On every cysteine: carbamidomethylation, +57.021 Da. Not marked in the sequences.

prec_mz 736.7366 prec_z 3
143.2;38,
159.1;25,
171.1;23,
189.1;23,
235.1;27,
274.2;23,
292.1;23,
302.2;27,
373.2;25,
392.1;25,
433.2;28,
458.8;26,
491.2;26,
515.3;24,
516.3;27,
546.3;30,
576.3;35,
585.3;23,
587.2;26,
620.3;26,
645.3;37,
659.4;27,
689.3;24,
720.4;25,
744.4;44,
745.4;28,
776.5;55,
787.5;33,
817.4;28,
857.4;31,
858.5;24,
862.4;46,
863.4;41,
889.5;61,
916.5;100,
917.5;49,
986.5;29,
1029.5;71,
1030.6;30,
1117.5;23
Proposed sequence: VPHVLLQEILTDTGVGSM(ox)IVA
ID confidence: 0.90
Precursor mass error: +0.4 ppm; Share of listed intensity explained: 38%; Backbone bonds with an ion: 8 of 20; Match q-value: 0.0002; Source protein: Acetylglutamate kinase (argB, Q116Q9); Residues: 272-292; Species: Trichodesmium erythraeum; Precursor neutral mass: 2207.188 Da; Order taken from the database: V1-V4, L10-M18, V20-A21
Annotation: [(189.1, "y2"), (302.2, "y3"), (433.2, "b4"), (546.3, "b5"), (274.2, "b5(2+)"), (659.4, "b6"), (787.5, "b7"), (916.5, "b8"), (458.8, "b8(2+)"), (1029.5, "b9"), (515.3, "b9(2+)"), (171.1, "y2-H2O"), (917.5, "b8+i"), (1030.6, "b9+i")]

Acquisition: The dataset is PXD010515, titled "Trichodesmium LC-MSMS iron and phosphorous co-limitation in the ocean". The specimen is from Trichodesmium erythraeum IMS101. Recorded for this sample: strain: IMS101. Proteolytic enzyme: trypsin. Which instrument? Orbitrap Fusion. MS2 resolution: low (0.5 m/z tolerance).